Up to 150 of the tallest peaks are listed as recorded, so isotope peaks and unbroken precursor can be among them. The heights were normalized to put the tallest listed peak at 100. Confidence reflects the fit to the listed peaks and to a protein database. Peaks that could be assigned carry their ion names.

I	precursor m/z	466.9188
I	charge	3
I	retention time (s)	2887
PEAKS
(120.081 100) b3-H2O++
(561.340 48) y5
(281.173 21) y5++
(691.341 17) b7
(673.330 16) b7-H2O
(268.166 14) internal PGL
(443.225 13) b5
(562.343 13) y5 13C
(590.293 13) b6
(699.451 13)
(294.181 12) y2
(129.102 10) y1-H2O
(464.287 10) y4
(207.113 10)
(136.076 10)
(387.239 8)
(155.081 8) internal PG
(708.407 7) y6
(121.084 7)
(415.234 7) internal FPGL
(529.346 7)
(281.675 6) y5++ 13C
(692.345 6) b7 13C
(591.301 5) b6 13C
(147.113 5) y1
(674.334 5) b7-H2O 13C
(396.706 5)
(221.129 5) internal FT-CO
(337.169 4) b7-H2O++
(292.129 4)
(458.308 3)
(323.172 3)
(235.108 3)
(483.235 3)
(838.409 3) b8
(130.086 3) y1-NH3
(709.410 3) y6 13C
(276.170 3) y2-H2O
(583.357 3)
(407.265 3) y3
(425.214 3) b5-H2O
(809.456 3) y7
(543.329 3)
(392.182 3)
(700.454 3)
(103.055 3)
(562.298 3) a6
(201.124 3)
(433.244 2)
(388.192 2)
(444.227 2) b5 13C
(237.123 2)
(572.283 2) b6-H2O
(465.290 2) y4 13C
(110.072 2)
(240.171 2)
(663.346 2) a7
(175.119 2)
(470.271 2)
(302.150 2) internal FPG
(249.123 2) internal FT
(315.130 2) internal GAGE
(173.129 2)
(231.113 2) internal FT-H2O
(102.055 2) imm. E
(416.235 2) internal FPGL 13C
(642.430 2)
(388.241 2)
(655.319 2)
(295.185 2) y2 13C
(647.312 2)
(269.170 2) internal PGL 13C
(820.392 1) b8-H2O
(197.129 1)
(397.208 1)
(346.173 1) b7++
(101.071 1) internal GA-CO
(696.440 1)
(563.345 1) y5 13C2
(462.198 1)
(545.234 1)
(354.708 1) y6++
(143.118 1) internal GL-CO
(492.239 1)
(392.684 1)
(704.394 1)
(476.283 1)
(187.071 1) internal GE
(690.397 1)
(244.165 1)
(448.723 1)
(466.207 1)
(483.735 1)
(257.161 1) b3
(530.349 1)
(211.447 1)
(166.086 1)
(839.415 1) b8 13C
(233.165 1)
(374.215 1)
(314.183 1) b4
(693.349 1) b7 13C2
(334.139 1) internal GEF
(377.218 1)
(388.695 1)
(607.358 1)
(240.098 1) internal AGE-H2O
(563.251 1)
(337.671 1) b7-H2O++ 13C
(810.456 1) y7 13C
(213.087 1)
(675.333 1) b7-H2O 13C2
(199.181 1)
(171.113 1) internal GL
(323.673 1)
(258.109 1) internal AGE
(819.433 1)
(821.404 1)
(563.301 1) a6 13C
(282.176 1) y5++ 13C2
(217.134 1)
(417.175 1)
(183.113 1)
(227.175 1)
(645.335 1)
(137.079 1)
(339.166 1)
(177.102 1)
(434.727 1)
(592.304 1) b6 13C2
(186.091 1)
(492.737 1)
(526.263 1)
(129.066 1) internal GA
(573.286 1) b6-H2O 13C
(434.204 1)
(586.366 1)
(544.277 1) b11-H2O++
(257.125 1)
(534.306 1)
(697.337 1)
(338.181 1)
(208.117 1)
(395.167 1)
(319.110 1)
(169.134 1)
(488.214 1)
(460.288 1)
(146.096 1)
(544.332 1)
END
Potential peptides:
1) KGAGEFTFPGLFK 0.99
Chemical formula: C68H99N15O17 | Precursor mass error: +0.2 ppm | Bonds covered: 10 of 12 | Protein match: DNA-binding protein (PHG287, Q7WX55) | Protein positions: 88-100 | Order taken from the database: K1-A3
Likely co-fragmented peptide: RDVVILLDSITR [z=3] - y1 175.119, b4 470.271, y4 476.283, b5 583.357, b6 696.440, y6 704.394

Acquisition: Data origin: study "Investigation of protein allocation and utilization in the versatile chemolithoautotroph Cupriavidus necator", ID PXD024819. The sample derives from Cupriavidus necator H16. Sample conditions: strain: H16 (DSM 428); genome: GCA_000009285.2; material: whole cells; setting: chemostat steady state; medium: minimal medium, ammonium limitation (fructose carbon source); dilution rate: 0.25 per hour. Protein cleavage by trypsin. Setup: Q Exactive HF, HCD.